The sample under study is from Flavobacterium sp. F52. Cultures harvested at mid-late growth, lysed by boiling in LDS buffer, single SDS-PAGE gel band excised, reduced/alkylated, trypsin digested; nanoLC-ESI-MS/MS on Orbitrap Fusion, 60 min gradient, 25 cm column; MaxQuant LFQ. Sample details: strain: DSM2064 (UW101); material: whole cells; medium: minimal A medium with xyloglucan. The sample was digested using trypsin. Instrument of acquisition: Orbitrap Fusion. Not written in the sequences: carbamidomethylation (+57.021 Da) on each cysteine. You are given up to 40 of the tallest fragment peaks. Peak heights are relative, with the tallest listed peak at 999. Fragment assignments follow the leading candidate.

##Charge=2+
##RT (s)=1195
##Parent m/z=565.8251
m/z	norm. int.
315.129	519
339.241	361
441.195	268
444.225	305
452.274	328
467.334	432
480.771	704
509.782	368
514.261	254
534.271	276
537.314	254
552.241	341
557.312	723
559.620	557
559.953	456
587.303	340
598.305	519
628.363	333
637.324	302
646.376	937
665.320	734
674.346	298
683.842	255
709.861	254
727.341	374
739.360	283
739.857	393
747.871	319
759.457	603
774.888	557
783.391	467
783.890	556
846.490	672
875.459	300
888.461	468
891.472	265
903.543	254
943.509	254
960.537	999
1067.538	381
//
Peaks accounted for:
646.376 y5
759.457 y6 +I
846.490 y7 +S
960.537 y8 +N
480.771 y8^2
537.314 y9^2 +L
628.363 y5-18
943.509 y8-17
557.312 p-17^2
Sequences that fit:
  GLNSIEELKK: very strong, 99%
Mods: none | Molecular formula: C49H87N13O17 | Calculated mass: 1129.6343 Da | Precursor mass error: +1.2 ppm | Intensity explained: 32% | Cleavages seen: 5 of 9 | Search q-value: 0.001 | Neutral mass: 1129.636 Da